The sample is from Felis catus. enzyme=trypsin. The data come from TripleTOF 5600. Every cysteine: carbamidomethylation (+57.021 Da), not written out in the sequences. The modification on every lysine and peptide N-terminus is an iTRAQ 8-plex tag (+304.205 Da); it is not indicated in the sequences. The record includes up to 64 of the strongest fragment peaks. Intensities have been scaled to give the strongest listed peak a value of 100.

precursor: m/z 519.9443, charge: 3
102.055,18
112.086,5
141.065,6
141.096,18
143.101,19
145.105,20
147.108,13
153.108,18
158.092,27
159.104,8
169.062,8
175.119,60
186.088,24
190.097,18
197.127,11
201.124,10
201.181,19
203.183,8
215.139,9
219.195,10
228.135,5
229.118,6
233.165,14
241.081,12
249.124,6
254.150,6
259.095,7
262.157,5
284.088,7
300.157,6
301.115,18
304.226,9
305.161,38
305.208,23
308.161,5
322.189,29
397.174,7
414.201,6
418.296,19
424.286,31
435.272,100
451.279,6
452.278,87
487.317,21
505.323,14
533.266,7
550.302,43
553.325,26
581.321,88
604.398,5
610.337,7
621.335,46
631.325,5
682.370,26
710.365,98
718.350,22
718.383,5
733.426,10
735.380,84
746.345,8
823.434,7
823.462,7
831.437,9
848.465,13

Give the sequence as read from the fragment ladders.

From precursor m/z 519.9443 and charge 3+, the neutral mass comes to 1556.811 Da.

The y ions, taken from the C-terminus, build up from water plus a proton (19.018):
y1 175.119: +156.101 = R
y2 322.189: +147.070 = F
y3 435.272: +113.083 = L/I
y4 550.302: +115.030 = D
y5 621.335: +71.033 = A
y6 735.380: +114.045 = N
y7 848.465: +113.085 = L/I
Taking the last y ion from MH+ leaves 709.35 = residues not identified by this step

b series | from N-terminus | start H+ (1.007):
b1 452.278: +451.271 = F with the terminal +304.21
b2 581.321: +129.043 = E
b3 710.365: +129.044 = E
b4 823.462: +113.097 = L/I

Peptide matched to the spectrum: FEELNADLFR, computed mass 1556.814 Da. These steps cannot tell L from I.

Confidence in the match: very high, 99%
Peak identities:
- imm. E, 102.055
- imm. R-NH3, 112.086
- y1-NH3, 158.092
- y1, 175.119
- internal-NA, 186.088
- internal-DL-CO, 201.124
- internal-LN, 228.135
- internal-DL, 229.118
- internal-EE-H2O, 241.081
- internal-EE, 259.095
- internal-ADL, 300.157
- internal-NAD, 301.115
- y2-NH3, 305.161
- y2, 322.189
- internal-LNAD, 414.201
- a1, 424.286
- y3, 435.272
- b1, 452.278
- y4-NH3, 533.266
- y4, 550.302
- a2, 553.325
- b2, 581.321
- y5, 621.335
- a3, 682.370
- b3, 710.365
- y6-NH3, 718.350
- y6, 735.380
- b4, 823.462
- y7-NH3, 831.437
- y7, 848.465